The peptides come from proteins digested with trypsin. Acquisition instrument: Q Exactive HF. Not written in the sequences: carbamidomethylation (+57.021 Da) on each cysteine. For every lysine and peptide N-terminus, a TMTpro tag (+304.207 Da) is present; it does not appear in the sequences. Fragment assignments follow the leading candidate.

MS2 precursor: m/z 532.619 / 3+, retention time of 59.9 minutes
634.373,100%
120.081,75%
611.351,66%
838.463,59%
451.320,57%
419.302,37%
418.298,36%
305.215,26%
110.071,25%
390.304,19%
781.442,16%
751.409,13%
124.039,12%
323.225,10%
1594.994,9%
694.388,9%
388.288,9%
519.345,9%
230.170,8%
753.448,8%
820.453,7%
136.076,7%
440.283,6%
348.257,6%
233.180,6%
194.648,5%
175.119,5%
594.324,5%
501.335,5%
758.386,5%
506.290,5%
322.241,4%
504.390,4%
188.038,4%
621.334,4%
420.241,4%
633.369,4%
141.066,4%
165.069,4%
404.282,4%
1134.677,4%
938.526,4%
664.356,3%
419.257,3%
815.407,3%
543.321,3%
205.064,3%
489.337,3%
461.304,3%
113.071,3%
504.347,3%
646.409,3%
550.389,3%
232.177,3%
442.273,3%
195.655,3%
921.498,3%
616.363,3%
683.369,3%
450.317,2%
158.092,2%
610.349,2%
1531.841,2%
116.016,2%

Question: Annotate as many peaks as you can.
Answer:
y(1): 451.32
y(2): 611.35
y(3): 758.39
y(4): 815.41
b(1): 418.30
b(2): 519.35
b(3): 634.37
b(4): 781.44
b(5): 838.46
y(2)-17: 594.32
y(3)-64: 694.39
y(4)-64: 751.41
b(2)-18: 501.34
b(3)-18: 616.36
b(5)-18: 820.45
b(6)-64: 921.50
a(1): 390.30
a(4): 753.45
internal GM[Oxidation]: 205.06
immonium F: 120.08
intact tag: 305.22

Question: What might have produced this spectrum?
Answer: ITDFGM[Oxidation]CK
Confidence: secure, 99%

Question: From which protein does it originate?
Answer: Protein kinase C gamma type (Prkcg, P63319), residues 496 to 503.